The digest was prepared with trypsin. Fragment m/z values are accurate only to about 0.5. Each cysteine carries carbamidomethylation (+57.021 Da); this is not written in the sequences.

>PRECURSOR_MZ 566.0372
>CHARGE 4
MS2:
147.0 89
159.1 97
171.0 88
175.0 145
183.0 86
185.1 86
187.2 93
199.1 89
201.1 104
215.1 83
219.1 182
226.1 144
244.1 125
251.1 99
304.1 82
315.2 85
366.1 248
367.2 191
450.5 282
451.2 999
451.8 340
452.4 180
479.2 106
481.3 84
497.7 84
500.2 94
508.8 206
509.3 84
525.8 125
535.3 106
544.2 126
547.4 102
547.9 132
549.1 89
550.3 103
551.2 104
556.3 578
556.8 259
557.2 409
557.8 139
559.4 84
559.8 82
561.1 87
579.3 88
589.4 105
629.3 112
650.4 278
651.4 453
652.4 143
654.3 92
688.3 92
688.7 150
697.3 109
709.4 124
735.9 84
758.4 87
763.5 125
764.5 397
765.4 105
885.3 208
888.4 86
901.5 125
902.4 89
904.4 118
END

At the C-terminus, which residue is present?
Lysine, written K.

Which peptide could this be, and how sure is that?
ECGLNNRIRMIGQICEVAK, probability 0.98

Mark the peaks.
m/z 147.0: y(1) +K
m/z 904.4: y(8)
m/z 509.3: y(9)++ +I
m/z 709.4: y(12)++ +IRM
m/z 901.5: y(15)++ +NNR
m/z 688.3: b(6)
m/z 479.2: b(8)++ +RI
m/z 556.3: b(5)-H2O

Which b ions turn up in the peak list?
b6 and b8.

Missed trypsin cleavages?
The missed-cleavage count is 2, with no cut after R7 and R9.

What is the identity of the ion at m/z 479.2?
m/z 479.2 is assigned as b(8)++, that is, the first 8 residues (ECGLNNRI), charge 2+.